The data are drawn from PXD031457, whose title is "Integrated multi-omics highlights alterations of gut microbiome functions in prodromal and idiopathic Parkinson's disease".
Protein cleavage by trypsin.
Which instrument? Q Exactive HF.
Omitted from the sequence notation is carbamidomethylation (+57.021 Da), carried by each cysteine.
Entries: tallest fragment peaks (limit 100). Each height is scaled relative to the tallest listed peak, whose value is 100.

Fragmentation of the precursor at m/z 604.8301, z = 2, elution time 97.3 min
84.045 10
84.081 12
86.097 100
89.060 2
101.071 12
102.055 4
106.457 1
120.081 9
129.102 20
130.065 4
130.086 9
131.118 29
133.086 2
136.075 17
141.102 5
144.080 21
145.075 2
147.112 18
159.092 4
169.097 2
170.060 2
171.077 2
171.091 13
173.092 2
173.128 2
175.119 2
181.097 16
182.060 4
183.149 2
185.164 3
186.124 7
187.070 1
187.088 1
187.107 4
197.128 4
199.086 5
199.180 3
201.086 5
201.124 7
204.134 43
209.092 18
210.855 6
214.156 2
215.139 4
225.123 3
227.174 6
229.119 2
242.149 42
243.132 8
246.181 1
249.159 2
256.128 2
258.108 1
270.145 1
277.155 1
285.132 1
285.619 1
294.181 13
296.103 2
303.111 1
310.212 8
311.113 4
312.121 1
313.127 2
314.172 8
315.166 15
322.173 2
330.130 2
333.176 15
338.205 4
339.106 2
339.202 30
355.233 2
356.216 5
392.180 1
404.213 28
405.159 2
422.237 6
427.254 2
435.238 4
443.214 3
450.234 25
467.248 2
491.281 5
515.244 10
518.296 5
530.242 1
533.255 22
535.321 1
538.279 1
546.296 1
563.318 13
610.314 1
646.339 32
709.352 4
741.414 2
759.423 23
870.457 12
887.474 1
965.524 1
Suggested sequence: [Gln->pyro-Glu]-QPLQLLEAEGK 99%
Molecular formula: C54H89N13O18; Calculated mass: 1207.6449 Da; Error: +0.7 ppm; Explained intensity: 76%; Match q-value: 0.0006; Order not fixed by the main ion series: Q1-P2
Peak labels:
a1	84.045
K-NH3 immonium	84.081
L/I immonium	86.097
Q immonium	101.071
E immonium	102.055
y1-H2O	129.102
y1-NH3	130.086
y1	147.112
EA-CO internal	173.092
a2	181.097
y2-H2O	186.124
EG internal	187.070
y2-NH3	187.107
LL-CO internal	199.180
EA internal	201.086
y2	204.134
b2	209.092
LQ-CO internal	214.156
LE-CO internal	215.139
LE-H2O internal	225.123
LL internal	227.174
LQ internal	242.149
LE internal	243.132
AEG internal	258.108
a3	294.181
EAE-H2O internal	312.121
LEA internal	314.172
y3-H2O	315.166
b3	322.173
EAE internal	330.130
y3	333.176
LLE-H2O internal	338.205
PLQ internal	339.202
LQL internal	355.233
LLE internal	356.216
y4	404.213
a4	422.237
LLEA internal	427.254
y8-H2O++	435.238
LEAE internal	443.214
b4	450.234
y5-H2O	515.244
y5	533.255
a5	535.321
b5-NH3	546.296
b5	563.318
y6	646.339
y7-H2O	741.414
y7	759.423
y8-NH3	870.457
y8	887.474